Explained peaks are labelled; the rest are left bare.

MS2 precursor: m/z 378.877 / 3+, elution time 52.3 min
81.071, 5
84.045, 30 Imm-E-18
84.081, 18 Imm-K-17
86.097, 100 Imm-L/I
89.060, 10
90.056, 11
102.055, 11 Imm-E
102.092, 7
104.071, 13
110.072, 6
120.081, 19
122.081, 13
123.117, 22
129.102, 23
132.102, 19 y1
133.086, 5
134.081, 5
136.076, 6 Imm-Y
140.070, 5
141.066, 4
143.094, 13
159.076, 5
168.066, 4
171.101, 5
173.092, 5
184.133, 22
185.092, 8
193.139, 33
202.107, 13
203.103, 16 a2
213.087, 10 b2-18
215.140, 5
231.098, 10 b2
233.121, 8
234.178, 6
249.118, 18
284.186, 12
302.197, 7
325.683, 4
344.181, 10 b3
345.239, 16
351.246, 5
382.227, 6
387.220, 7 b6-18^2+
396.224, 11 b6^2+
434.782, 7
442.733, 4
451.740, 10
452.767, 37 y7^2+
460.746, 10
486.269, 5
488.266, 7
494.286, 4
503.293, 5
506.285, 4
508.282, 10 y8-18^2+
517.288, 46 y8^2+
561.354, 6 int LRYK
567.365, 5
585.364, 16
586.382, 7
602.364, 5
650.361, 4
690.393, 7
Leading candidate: TELRYKPDL [99%]
Formula: C51H83N13O16 | Monoisotopic mass: 1133.6081 Da | Cleavages seen: 5 of 8 | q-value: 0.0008 | Protein match: Protein SON (SON, P18583) | Residues: 75-83 | Precursor neutral mass: 1133.609 Da | Order not shown by the fragments: R4-K6, P7-D8

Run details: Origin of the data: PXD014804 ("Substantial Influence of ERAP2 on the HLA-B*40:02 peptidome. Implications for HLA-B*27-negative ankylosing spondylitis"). Organism of origin: Homo sapiens. Recorded for this sample: strain: HMy2.C1R transfected with HLA-B*40:02; material: B lymphoblastoid cells; extract: HLA class I-bound peptides (W6/32 immunoaffinity, acid elution). No protease step here; the peptides were measured undigested. Run on Q Exactive, fragmented with HCD.